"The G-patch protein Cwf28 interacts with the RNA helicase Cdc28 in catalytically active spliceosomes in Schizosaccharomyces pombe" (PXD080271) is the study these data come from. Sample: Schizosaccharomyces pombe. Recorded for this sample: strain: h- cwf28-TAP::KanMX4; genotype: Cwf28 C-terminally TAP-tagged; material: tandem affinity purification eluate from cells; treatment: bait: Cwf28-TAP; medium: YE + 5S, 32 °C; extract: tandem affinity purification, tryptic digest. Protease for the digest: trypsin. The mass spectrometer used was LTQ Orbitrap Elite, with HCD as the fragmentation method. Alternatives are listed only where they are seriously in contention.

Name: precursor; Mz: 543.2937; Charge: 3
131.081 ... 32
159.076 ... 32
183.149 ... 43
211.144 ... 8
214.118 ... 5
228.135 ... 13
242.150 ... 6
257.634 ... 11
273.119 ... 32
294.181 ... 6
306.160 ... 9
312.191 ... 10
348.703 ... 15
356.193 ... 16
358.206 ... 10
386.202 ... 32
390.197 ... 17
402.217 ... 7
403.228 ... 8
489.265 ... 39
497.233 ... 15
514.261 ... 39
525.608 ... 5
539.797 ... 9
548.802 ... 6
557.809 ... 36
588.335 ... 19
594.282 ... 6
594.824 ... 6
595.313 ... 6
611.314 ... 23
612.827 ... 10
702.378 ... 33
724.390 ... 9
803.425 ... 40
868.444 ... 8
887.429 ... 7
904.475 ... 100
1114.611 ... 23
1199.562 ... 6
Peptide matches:
1. SANLQPITTNVVNEK - 99%
Modified residues: none | Precursor error: +1.0 ppm | Intensity explained: 87% | Bond coverage: 11 of 14 | Measured neutral mass: 1626.859 Da | Order taken from the database: S1-A2, N13-K15
Annotation:
131.081 ... 32 [a2]
159.076 ... 32 [b2]
183.149 ... 43 [int. PI-CO]
211.144 ... 8 [int. PI]
214.118 ... 5 [int. NV]
228.135 ... 13 [int. NL]
242.150 ... 6 [int. LQ]
257.634 ... 11 [none]
273.119 ... 32 [b3]
294.181 ... 6 [int. PIT-H2O]
306.160 ... 9 [none]
312.191 ... 10 [int. PIT]
348.703 ... 15 [none]
356.193 ... 16 [int. NLQ]
358.206 ... 10 [a4]
386.202 ... 32 [b4]
390.197 ... 17 [y3]
402.217 ... 7 [y7^2]
403.228 ... 8 [none]
489.265 ... 39 [y4]
497.233 ... 15 [b5-NH3]
514.261 ... 39 [b5]
525.608 ... 5 [none]
539.797 ... 9 [none]
548.802 ... 6 [y10-H2O^2]
557.809 ... 36 [y10^2]
588.335 ... 19 [y5]
594.282 ... 6 [b6-NH3]
594.824 ... 6 [none]
595.313 ... 6 [none]
611.314 ... 23 [b6]
612.827 ... 10 [y11-H2O^2]
702.378 ... 33 [y6]
724.390 ... 9 [none]
803.425 ... 40 [y7]
868.444 ... 8 [none]
887.429 ... 7 [none]
904.475 ... 100 [y8]
1114.611 ... 23 [y10]
1199.562 ... 6 [none]